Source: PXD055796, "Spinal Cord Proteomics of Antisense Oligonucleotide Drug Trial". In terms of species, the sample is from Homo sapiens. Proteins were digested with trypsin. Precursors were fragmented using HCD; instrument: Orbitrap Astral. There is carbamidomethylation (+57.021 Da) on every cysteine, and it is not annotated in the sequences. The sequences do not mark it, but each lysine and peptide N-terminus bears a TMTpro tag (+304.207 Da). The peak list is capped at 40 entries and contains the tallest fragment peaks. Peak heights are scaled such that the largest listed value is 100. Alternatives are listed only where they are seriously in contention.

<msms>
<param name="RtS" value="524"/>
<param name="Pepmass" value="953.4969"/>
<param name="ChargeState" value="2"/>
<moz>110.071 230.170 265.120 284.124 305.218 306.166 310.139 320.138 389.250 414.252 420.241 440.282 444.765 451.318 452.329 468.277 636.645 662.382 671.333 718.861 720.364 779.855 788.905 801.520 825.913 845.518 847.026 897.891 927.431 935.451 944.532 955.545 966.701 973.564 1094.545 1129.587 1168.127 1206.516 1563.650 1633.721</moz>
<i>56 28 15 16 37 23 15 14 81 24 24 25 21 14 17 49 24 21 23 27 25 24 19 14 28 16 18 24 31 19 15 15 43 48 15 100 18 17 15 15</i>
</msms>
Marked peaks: 1129.59 (y10); 389.25 (y3); 468.28 (b1); 440.28 (a1); 671.33 (y12^2+); 662.38 (b3); 284.12 (DPA internal); 310.14 (PPD internal)
Best match: YPPDPAQLSEDITR
ID confidence: likely
Precursor neutral mass: 1904.979 Da